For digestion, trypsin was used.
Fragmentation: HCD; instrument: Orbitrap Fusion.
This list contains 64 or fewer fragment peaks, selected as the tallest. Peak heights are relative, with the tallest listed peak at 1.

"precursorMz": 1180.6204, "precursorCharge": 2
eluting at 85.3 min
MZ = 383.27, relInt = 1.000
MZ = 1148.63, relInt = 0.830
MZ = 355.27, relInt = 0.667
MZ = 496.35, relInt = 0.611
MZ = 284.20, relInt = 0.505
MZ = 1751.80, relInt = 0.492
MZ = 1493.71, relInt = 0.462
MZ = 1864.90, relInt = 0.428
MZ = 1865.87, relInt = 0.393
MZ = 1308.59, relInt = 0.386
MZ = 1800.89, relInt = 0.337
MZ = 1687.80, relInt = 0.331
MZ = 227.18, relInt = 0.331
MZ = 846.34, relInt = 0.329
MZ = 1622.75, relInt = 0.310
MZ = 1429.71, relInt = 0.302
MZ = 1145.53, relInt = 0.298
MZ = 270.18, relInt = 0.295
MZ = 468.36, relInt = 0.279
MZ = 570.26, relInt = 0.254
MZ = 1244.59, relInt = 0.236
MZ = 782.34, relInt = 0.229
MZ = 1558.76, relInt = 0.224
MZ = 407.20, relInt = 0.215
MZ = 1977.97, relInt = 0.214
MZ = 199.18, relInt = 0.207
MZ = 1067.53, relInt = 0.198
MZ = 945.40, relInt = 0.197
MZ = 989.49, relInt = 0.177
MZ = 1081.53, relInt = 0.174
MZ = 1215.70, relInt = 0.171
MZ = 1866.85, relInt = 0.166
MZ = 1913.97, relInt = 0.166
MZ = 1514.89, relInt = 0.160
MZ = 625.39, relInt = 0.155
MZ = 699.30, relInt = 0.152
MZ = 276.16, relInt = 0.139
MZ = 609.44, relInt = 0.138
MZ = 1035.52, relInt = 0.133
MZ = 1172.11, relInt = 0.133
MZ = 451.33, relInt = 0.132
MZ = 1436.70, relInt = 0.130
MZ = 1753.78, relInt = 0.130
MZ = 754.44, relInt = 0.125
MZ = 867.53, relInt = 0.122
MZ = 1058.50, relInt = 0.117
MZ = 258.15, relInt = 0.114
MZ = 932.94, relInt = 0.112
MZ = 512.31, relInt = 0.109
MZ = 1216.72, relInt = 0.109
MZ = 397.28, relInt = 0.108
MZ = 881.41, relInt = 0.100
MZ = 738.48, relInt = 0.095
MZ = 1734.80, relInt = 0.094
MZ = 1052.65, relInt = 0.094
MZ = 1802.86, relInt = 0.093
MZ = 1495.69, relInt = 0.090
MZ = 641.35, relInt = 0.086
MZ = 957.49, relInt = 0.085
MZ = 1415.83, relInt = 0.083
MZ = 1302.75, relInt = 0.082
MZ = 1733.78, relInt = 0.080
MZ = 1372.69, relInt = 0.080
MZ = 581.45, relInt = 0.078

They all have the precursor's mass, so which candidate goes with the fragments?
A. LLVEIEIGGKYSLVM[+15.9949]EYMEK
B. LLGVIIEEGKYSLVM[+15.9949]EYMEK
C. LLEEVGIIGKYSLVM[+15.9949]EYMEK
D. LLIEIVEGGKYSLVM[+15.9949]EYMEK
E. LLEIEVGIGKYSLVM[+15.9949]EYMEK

LLGVIIEEGKYSLVM[+15.9949]EYMEK (B). The counts of b and y ions that match are 19 for A, 30 for B, 21 for C, 19 for D and 20 for E.

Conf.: secure
Identified fragments: 199.18 a2, 227.18 b2, 258.15 y2-18, 270.18 internal LGV, 276.16 y2, 284.20 b3, 355.27 a4, 383.27 b4, 407.20 y3, 468.36 a5, 496.35 b5, 570.26 y4, 581.45 a6, 609.44 b6, 699.30 y5, 738.48 b7, 782.34 y6-64, 846.34 y6, 867.53 b8, 881.41 y7-64, 932.94 y15^2, 945.40 y7, 957.49 y16-64^2, 989.49 y16^2, 1035.52 y18-64^2, 1052.65 b10, 1058.50 y8, 1067.53 y18^2, 1081.53 y9-64, 1145.53 y9, 1172.11 precursor-17^2, 1215.70 b11, 1244.59 y10-64, 1302.75 b12, 1308.59 y10, 1372.69 y11-64, 1415.83 b13, 1429.71 y12-64, 1436.70 y11, 1493.71 y12, 1514.89 b14, 1558.76 y13-64, 1622.75 y13, 1687.80 y14-64, 1733.78 y14-18, 1751.80 y14, 1800.89 y15-64, 1864.90 y15, 1913.97 y16-64, 1977.97 y16